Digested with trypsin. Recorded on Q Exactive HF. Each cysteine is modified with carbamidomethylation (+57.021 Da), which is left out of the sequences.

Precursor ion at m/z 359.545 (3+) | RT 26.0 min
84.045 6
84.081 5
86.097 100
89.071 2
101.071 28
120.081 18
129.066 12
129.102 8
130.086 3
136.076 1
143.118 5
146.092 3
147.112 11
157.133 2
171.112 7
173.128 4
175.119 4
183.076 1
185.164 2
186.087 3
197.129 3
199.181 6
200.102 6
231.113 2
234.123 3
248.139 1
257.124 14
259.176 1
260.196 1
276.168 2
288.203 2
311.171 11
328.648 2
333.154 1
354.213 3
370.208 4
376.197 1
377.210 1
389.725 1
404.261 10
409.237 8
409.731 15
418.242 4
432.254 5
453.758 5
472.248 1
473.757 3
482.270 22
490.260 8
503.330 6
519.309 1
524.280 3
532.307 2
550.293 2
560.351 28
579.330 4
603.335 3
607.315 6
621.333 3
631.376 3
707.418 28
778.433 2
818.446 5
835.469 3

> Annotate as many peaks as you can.
147.112 = y1 +K | 404.261 = y3 +TR | 503.330 = y4 +V | 560.351 = y5 +G | 707.418 = y6 +F | 354.213 = y6 2+ | 835.469 = y7 +Q | 418.242 = y7 2+ | 453.758 = y8 2+ +A | 482.270 = y9 2+ +G | 171.112 = b2 +LG | 370.208 = b4 +AQ | 129.102 = y1-H2O | 130.086 = y1-NH3 | 818.446 = y7-NH3 | 409.237 = y7-H2O 2+ | 409.731 = y7-NH3 2+ | 473.757 = y9-NH3 2+ | 143.118 = a2 | 129.066 = internal GA | 200.102 = internal AQ | 257.124 = internal GAQ | 333.154 = internal QFG | 84.045 = imm. Q-NH3 | 84.081 = imm. K-NH3 | 86.097 = imm. L/I | 101.071 = imm. Q | 120.081 = imm. F

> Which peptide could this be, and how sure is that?
  LGAQFGVTRK (very strong, 99%)

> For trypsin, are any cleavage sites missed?
Count: 1. Location: after R9.

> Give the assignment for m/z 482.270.
The signal at m/z 482.270 is annotated y9 2+: the last 9 residues (GAQFGVTRK), charge 2+.

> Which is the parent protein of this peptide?
Uncharacterized protein (100115937, A0A7M7GG25), residues 170 to 179.

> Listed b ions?
b2 and b4.